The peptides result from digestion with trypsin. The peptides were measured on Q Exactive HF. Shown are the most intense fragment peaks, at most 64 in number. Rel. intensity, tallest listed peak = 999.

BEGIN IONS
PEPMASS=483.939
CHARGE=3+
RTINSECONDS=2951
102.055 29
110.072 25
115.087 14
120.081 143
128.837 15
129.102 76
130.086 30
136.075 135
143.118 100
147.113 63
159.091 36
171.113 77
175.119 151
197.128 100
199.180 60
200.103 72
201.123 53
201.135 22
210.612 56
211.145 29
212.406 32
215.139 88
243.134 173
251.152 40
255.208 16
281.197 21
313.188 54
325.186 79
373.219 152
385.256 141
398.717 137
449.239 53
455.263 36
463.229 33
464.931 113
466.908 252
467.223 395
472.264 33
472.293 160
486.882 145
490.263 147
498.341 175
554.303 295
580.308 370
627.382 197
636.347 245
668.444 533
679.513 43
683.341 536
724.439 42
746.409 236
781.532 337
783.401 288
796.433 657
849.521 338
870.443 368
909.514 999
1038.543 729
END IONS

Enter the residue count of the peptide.
Its length is 12 residues.

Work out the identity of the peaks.
175.119 [y1 +R]; 554.303 [y4 +EHI]; 683.341 [y5 +E]; 796.433 [y6 +L]; 398.717 [y6²⁺]; 909.514 [y7 +L]; 455.263 [y7²⁺]; 1038.543 [y8 +E]; 171.113 [b2 +VA]; 143.118 [a2]; 313.188 [AQL internal]; 102.055 [Imm-E]; 110.072 [Imm-H]

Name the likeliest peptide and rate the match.
VAQLELLEEHIR
Confidence in the match: 99%